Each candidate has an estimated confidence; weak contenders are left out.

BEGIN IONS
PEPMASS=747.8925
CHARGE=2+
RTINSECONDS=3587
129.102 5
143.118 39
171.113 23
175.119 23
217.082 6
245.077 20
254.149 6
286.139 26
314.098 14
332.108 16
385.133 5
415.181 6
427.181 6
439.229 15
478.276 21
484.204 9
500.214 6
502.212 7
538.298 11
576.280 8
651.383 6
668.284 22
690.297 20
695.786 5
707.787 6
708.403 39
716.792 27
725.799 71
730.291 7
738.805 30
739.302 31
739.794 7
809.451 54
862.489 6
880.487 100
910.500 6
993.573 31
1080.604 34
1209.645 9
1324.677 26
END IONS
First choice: AVDESIATGLVTYR (high, 99%)
PTMs: none
Elemental formula: C65H107N17O23
Calculated mass: 1493.7726 Da
Intensity explained: 64%
Bonds covered: 11 of 13
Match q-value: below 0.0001
Protein: Outer membrane efflux protein (Pden_2411, A1B4Q5)
Organism: Paracoccus denitrificans
Precursor neutral mass: 1493.770 Da
Order not shown by the fragments: A1-V2, T12-Y13
Marked peaks: y8 (880.49) | y7 (809.45) | a2 (143.12) | y6 (708.40) | y10 (1080.60) | y9 (993.57) | y12 (1324.68) | b3 (286.14) | y1 (175.12) | b2 (171.11) | int(DE) (245.08) | int(DES) (332.11) | y3 (439.23) | int(DES-H2O) (314.10) | y4 (538.30) | y11 (1209.65) | b5-H2O (484.20) | b5 (502.21) | y5 (651.38) | int(ES) (217.08) | b4 (415.18)

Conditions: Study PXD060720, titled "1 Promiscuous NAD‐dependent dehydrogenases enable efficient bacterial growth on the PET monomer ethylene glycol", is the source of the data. The sample originates from Paracoccus denitrificans SD1. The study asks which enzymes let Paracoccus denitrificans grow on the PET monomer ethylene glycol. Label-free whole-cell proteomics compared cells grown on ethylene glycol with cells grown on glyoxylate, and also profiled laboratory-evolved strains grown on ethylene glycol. Conditions of this sample: material: cells. Protein cleavage by trypsin. These are HCD spectra acquired on Orbitrap Exploris 480.